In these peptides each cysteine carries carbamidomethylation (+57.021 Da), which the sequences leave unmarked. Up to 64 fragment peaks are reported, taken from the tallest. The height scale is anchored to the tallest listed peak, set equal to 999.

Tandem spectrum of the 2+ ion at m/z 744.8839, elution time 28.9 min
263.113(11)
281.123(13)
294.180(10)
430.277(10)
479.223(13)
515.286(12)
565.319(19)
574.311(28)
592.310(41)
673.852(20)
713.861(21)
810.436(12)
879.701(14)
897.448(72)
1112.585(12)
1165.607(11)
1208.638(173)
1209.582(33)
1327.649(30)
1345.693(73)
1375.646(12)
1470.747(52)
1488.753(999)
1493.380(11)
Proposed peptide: [+42.0106]-THPTIPLYGYER
Confidence in the match: 90%
Mods: acetylation on the N-terminus | Elemental formula: C69H101N17O20 | Precursor error: +8.3 ppm | Bonds covered: 4 of 11 | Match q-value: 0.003 | Measured neutral mass: 1487.753 Da | Order not fixed by the main ion series: P3-T4, P6-R12
Assigned peaks:
| m/z | ion |
|---|---|
| 1488.753 | precursor |
| 1208.638 | y10 |
| 1345.693 | y11 |
| 897.448 | y7 |
| 592.310 | b5 |
| 479.223 | b4 |
| 281.123 | b2 |
| 263.113 | b2-H2O |

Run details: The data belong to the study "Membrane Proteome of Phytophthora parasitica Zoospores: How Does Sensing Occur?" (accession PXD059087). The sample comes from Phytophthora nicotianae. Recorded for this sample: material: zoospore flagella membrane fraction; time: zoospore stage; medium: V8 liquid medium, then 2% water agar for 7 days, zoospores released in water; extract: membrane-enriched (Mem-PER), SDS-PAGE gel band in-gel tryptic digest. Protease used: trypsin. MS/MS acquired on timsTOF Pro.